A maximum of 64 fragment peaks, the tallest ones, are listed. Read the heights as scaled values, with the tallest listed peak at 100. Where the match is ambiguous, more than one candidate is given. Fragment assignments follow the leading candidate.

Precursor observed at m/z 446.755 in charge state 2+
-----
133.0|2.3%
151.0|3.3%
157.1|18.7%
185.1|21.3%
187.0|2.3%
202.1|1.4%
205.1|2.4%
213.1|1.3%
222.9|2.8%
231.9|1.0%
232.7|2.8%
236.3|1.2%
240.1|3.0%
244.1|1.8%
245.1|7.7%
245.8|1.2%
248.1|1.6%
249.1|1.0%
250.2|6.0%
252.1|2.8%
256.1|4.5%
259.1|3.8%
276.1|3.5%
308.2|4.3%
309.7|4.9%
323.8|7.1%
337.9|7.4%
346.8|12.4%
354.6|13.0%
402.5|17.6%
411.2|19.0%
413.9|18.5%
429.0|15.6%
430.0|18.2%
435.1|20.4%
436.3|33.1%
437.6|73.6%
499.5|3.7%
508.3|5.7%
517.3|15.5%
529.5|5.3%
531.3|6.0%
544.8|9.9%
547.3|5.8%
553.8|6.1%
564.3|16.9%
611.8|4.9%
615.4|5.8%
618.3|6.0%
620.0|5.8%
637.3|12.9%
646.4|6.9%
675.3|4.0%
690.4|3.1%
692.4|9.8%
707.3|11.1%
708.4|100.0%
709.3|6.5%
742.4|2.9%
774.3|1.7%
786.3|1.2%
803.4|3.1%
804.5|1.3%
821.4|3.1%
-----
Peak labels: 151.0 y1, 157.1 a2, 185.1 b2, 250.2 y2, 256.1 b3, 354.6 y7 2+, 411.2 y8 2+, 437.6 prec-H2O 2+, 508.3 y5, 637.3 y6, 690.4 y7-H2O, 708.4 y7, 709.3 y7 iso1, 742.4 b8, 803.4 y8-H2O, 821.4 y8
ID: ALAENSGVK[+4.0251] - secure
Formula: C37H61[2H]4N11O14
Monoisotopic mass: 891.4964 Da
Matched intensity: 47%
Backbone bonds with an ion: 6 of 8
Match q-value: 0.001
Protein: T-complex protein 1 subunit theta (CCT8, P50990)
Residues: 451-459
Precursor neutral mass: 891.495 Da
Order not fixed by the main ion series: N5-G7

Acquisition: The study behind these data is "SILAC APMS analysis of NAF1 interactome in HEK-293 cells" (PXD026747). The sample under study is from Homo sapiens. Experimental condition: strain: Flp-In T-REx 293; material: cells; time: 3 h induction. The sample was digested using trypsin. Spectra from LTQ Orbitrap Elite. Fragments were measured at unit resolution, so match them within 0.5 m/z.